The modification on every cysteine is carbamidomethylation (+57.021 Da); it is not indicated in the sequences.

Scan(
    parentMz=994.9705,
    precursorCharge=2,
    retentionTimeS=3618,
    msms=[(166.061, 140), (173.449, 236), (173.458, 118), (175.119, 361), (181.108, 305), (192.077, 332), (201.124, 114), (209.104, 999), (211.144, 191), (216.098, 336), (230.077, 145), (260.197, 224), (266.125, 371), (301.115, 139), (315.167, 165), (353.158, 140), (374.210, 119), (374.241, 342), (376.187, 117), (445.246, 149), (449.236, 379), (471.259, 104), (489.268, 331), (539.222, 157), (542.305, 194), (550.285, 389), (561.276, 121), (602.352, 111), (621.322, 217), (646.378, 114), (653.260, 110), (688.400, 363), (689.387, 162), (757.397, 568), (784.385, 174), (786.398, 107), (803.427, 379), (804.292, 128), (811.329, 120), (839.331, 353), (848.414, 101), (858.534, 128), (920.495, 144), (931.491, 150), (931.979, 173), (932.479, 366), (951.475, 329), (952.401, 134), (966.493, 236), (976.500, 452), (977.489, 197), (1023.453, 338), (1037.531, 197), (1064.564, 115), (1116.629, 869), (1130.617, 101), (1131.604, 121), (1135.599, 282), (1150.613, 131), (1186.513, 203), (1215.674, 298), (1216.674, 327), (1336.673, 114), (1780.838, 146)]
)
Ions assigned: 181.108 a2; 209.104 b2; 260.197 y2; 266.125 b3; 301.115 internal GEN; 315.167 internal NSL; 353.158 b4; 374.241 y3; 471.259 y4-H2O; 489.268 y4; 539.222 b6; 602.352 y5; 653.260 b7; 689.387 y6; 786.398 y7-NH3; 803.427 y7; 811.329 a9; 839.331 b9; 966.493 y8; 1023.453 b11; 1037.531 y9; 1150.613 y10; 1186.513 b12; 1336.673 y12; 1780.838 y17
Leading candidate: AHGSGENGEIAYNSLN[Deamidated]NIK 98%
PTMs: deamidation on N16 | Error: +1.5 ppm | Explained intensity: 39% | Bond coverage: 14 of 18 | Neutral mass: 1987.926 Da | Residues whose order the peaks leave open: A1-H2, G5-E6, G8-E9, I18-K19

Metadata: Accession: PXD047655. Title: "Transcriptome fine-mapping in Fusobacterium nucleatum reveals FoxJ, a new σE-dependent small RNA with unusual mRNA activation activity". Sample from Fusobacterium nucleatum subsp. nucleatum ATCC 23726. Proteolysis: trypsin. Mass spectrometer Orbitrap Fusion, fragmentation HCD.